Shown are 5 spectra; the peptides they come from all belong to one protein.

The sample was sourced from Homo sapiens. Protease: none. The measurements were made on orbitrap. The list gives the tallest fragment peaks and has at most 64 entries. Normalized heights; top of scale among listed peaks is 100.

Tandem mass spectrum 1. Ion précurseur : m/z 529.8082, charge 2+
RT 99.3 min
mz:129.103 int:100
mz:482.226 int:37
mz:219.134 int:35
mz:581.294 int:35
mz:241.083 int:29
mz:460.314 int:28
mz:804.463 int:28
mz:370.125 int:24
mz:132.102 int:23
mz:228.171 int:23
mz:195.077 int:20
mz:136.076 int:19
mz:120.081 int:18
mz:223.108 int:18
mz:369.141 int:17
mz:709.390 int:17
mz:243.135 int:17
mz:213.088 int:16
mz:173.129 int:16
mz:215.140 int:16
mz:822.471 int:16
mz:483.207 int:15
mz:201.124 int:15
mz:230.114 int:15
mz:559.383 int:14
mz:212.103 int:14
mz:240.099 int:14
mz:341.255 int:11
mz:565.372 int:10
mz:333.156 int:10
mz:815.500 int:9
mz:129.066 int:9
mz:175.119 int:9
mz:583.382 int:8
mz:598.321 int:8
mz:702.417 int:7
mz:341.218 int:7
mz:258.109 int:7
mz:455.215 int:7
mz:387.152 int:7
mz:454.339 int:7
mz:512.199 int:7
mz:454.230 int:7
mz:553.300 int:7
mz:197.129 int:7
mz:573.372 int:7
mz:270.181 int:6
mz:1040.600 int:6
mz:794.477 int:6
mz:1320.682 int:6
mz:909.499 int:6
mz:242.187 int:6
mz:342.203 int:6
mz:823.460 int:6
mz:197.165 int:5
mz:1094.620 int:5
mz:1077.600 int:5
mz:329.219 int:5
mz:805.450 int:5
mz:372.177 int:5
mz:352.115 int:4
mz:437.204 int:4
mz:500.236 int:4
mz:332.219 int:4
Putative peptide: QEELVKISL (99%)
Fragment annotation: 132.102 -> y(1); 201.124 -> y(2)-H2O; 215.140 -> EL-CO internal; 219.134 -> y(2); 228.171 -> VK internal; 230.114 -> a(2); 240.099 -> b(2)-H2O; 241.083 -> b(2)-NH3; 242.187 -> KI internal; 243.135 -> EL internal; 258.109 -> b(2); 329.219 -> KIS internal; 332.219 -> y(3); 341.255 -> LVK internal; 342.203 -> ELV internal; 369.141 -> b(3)-H2O; 370.125 -> b(3)-NH3; 372.177 -> EEL internal; 387.152 -> b(3); 454.339 -> LVKI internal; 460.314 -> y(4); 482.226 -> b(4)-H2O; 483.207 -> b(4)-NH3; 500.236 -> b(4); 559.383 -> y(5); 581.294 -> b(5)-H2O; 709.390 -> b(6)-H2O; 822.471 -> b(7)-H2O; 823.460 -> b(7)-NH3; 909.499 -> b(8)-H2O

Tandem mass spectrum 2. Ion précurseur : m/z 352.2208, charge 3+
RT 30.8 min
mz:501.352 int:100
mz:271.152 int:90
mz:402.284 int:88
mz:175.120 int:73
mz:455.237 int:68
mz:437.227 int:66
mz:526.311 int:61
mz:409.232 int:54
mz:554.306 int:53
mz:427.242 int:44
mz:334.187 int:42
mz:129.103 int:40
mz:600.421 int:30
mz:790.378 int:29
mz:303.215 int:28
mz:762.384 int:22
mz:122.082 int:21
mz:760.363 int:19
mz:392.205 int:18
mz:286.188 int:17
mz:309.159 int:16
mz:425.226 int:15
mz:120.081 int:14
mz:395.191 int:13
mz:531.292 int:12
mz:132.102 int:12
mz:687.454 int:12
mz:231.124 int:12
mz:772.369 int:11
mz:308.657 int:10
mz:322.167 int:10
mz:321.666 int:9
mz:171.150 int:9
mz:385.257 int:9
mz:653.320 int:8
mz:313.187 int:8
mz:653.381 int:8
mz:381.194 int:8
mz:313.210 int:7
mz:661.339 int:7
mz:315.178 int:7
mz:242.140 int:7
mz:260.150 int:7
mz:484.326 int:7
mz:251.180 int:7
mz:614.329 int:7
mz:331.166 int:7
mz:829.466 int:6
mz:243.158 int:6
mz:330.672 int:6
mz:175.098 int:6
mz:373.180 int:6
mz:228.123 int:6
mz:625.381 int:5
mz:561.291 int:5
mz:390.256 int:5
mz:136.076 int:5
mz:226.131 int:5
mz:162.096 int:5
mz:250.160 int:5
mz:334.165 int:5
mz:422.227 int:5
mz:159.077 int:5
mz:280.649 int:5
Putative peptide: RNPSVVVKR (99%)
Fragment annotation: 175.120 -> y(1); 228.123 -> b(4)²⁺; 243.158 -> a(2); 251.180 -> y(4)²⁺; 271.152 -> b(2); 286.188 -> y(2)-NH3; 303.215 -> y(2); 385.257 -> y(3)-NH3; 402.284 -> y(3); 427.242 -> a(4); 437.227 -> b(4)-H2O; 455.237 -> b(4); 484.326 -> y(4)-NH3; 501.352 -> y(4); 526.311 -> a(5); 554.306 -> b(5); 600.421 -> y(5); 625.381 -> a(6); 653.381 -> b(6); 687.454 -> y(6)

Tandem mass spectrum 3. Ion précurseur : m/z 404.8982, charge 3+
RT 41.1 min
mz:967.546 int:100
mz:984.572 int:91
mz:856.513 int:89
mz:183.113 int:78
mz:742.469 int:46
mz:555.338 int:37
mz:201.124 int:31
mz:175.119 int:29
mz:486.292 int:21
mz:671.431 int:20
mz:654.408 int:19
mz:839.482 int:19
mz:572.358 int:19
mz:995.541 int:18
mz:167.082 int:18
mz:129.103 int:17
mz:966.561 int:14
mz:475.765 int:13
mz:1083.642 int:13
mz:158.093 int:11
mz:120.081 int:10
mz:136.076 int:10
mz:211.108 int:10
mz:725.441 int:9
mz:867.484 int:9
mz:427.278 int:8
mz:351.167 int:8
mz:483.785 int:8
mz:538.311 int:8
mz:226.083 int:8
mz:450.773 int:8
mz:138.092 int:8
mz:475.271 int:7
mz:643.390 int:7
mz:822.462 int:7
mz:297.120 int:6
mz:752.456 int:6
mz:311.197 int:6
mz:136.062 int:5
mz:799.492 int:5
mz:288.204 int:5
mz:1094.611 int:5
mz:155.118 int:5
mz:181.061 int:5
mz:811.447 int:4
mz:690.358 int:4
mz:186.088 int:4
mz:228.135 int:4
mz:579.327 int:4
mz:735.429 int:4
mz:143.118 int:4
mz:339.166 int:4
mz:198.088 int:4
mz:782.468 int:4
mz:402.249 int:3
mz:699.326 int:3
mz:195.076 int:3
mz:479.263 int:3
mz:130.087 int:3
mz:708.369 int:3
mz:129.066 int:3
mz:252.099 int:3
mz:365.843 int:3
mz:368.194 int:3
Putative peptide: EVQNAVQRLR (99%)
Fragment annotation: 158.093 -> y(1)-NH3; 175.119 -> y(1); 186.088 -> NA internal; 201.124 -> a(2); 211.108 -> b(2)-H2O; 228.135 -> VQ internal; 288.204 -> y(2); 339.166 -> b(3)-H2O; 427.278 -> y(3)-NH3; 555.338 -> y(4)-NH3; 572.358 -> y(4); 654.408 -> y(5)-NH3; 671.431 -> y(5); 725.441 -> y(6)-NH3; 742.469 -> y(6); 839.482 -> y(7)-NH3; 856.513 -> y(7); 967.546 -> y(8)-NH3; 984.572 -> y(8); 1083.642 -> y(9)

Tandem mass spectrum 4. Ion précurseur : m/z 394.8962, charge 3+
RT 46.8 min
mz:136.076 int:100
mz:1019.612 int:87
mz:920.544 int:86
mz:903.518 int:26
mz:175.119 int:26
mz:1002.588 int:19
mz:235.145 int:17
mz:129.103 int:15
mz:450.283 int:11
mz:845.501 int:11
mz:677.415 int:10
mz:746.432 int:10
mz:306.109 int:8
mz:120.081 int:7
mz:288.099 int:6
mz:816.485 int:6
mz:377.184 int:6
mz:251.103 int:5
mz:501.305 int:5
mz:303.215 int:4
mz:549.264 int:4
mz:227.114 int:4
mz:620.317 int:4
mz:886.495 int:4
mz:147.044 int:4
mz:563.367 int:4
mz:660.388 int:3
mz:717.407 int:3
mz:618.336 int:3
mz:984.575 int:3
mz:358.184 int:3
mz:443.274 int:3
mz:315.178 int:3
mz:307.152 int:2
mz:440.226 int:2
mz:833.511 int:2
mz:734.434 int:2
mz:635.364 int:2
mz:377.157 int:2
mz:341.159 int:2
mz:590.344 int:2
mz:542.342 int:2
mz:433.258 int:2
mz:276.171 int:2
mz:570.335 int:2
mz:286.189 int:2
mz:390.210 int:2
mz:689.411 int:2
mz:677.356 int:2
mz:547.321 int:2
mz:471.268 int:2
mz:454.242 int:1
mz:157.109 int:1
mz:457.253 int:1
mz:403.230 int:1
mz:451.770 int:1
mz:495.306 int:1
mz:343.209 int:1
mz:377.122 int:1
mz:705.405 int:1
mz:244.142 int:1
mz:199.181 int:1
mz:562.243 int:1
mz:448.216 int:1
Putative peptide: YVSRNIFKR (99%)
Fragment annotation: 120.081 -> Imm-F; 136.076 -> Imm-Y; 157.109 -> y(1)-H2O; 175.119 -> y(1); 235.145 -> a(2); 244.142 -> SR internal; 276.171 -> FK internal; 286.189 -> y(2)-NH3; 303.215 -> y(2); 343.209 -> VSR internal; 358.184 -> SRN internal; 433.258 -> y(3)-NH3; 450.283 -> y(3); 451.770 -> y(7)-H2O²⁺; 457.253 -> VSRN internal; 471.268 -> SRNI internal; 501.305 -> y(8)-H2O²⁺; 563.367 -> y(4); 620.317 -> b(5); 660.388 -> y(5)-NH3; 677.415 -> y(5); 816.485 -> y(6)-NH3; 833.511 -> y(6); 903.518 -> y(7)-NH3; 920.544 -> y(7); 1002.588 -> y(8)-NH3; 1019.612 -> y(8)

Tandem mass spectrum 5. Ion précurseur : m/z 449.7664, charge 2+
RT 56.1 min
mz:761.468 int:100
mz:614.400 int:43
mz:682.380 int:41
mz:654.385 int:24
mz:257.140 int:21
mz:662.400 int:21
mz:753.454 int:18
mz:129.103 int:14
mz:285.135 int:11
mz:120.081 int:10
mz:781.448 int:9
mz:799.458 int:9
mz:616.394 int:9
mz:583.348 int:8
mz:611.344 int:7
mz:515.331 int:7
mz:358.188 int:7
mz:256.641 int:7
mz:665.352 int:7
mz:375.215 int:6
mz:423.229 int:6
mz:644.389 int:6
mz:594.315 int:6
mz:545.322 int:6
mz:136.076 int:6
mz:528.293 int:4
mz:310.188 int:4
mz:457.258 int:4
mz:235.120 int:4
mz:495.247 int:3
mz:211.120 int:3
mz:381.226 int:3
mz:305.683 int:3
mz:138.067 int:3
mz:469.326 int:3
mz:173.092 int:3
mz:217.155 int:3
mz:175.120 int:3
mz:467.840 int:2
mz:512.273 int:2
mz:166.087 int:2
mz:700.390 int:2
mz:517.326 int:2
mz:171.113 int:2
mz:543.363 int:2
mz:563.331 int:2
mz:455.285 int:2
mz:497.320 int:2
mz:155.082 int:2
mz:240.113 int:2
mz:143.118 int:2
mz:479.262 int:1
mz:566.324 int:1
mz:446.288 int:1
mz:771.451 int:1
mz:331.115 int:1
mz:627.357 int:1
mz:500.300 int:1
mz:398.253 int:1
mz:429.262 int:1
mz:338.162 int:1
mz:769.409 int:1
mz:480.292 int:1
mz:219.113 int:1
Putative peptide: HFARVAVV (99%)
Fragment annotation: 120.081 -> Imm-F; 143.118 -> VA-CO internal; 171.113 -> VA internal; 217.155 -> y(2); 219.113 -> FA internal; 256.641 -> b(4)²⁺; 257.140 -> a(2); 285.135 -> b(2); 338.162 -> b(3)-H2O; 375.215 -> FAR internal; 398.253 -> ARVA internal; 495.247 -> b(4)-NH3; 512.273 -> b(4); 543.363 -> y(5); 583.348 -> a(5); 594.315 -> b(5)-NH3; 611.344 -> b(5); 614.400 -> y(6); 654.385 -> a(6); 665.352 -> b(6)-NH3; 682.380 -> b(6); 753.454 -> a(7); 761.468 -> y(7); 781.448 -> b(7)

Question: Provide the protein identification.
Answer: Collagen alpha-3(VI) chain (COL6A3, P12111).